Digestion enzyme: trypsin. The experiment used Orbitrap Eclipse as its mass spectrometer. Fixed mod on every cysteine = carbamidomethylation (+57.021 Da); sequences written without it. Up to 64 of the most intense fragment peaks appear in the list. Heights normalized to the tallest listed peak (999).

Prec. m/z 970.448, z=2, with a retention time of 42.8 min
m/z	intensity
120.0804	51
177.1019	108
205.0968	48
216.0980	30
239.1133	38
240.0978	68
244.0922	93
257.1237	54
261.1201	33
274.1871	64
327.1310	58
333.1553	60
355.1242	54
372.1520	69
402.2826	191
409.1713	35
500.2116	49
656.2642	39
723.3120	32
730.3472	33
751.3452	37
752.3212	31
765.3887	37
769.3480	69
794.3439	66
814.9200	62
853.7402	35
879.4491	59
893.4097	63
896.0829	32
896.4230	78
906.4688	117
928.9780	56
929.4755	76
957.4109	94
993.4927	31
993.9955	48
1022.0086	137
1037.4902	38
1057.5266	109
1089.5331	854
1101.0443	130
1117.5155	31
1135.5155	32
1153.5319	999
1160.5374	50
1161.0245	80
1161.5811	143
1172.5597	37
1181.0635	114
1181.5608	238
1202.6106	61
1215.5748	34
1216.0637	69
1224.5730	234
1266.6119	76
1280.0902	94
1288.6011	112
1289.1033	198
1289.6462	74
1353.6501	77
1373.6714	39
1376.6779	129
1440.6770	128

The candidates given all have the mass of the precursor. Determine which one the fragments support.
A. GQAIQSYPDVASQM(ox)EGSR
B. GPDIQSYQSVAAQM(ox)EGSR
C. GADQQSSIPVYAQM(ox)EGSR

GADQQSSIPVYAQM(ox)EGSR, choice C. Number of matched b and y ions: 2 for A, 3 for B and 10 for C.

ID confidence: 99%
Ion assignments: 216.10 a3; 244.09 b3; 355.12 b4-NH3; 372.15 b4; 500.21 b5; 656.26 b7-H2O; 723.31 y6; 730.35 y7-CH4SO; 769.35 b8-H2O; 794.34 y7; 893.41 y8-CH4SO; 957.41 y8; 1089.53 y10-CH4SO; 1135.52 y10-H2O; 1153.53 y10; 1202.61 y11-CH4SO; 1266.61 y11; 1289.65 y12-CH4SO; 1353.65 y12; 1376.68 y13-CH4SO; 1440.68 y13